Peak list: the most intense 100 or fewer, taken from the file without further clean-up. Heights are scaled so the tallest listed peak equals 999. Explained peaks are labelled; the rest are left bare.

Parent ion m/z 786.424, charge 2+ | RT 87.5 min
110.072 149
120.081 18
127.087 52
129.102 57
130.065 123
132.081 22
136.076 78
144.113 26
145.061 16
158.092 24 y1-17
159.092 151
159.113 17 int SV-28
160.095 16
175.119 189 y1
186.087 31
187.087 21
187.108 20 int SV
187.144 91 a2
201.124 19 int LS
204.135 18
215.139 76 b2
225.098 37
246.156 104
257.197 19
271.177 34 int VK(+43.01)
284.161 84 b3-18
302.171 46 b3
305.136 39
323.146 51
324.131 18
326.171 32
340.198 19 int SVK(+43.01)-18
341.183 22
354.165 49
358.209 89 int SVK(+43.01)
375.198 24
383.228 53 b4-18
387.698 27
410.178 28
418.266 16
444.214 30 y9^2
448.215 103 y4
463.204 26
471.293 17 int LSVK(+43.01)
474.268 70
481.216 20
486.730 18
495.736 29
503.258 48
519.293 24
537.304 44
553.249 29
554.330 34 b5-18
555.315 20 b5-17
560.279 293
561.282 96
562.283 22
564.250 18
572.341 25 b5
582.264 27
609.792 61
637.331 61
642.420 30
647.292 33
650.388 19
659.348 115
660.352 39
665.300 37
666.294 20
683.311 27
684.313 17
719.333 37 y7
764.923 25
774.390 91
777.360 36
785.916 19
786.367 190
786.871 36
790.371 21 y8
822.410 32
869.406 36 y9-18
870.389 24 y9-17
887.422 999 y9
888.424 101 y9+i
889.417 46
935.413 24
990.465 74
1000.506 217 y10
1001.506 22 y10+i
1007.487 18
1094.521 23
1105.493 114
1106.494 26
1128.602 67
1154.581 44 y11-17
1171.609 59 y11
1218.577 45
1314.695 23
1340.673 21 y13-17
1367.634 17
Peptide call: TLSVK(+43.01)IPAGVDTGDR (confidence 90%)
PTMs: carbamylation on K5 | Formula: C66H114N20O24 | Theoretical neutral mass: 1570.8315 Da | Bonds covered: 9 of 14 | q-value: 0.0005 | Precursor neutral mass: 1570.833 Da | Residues whose order the peaks leave open: T1-L2, G9-D11, T12-D14

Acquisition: Protein digestion was performed with trypsin. MS instrument: Q Exactive HF | fragmentation: HCD.